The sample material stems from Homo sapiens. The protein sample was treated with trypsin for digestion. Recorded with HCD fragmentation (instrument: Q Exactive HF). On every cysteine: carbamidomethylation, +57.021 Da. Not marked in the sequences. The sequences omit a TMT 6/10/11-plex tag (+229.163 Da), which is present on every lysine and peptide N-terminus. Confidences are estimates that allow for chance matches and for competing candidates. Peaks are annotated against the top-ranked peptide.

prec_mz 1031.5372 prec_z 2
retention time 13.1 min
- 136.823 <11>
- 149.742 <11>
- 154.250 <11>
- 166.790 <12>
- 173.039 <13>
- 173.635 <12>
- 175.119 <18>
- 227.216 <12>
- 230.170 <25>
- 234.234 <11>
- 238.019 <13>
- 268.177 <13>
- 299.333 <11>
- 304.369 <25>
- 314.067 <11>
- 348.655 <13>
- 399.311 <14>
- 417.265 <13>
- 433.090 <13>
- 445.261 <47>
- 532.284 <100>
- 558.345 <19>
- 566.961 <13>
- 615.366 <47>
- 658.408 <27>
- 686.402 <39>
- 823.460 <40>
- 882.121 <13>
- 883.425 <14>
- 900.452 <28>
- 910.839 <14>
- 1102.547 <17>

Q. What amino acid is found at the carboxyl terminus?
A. Arginine (R).

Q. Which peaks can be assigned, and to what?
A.
y1+	175.119
whole tag	230.170
a2+	417.265
b2+	445.261
y6+	532.284
b3+	558.345
b4+	615.366
a5+	658.408
b5+	686.402
b6+	823.460
y10-NH3+	883.425
y10+	900.452
y12+	1102.547

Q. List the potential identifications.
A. {"SQLGAHHTTPVGDGAAGTR": "high, 99%"}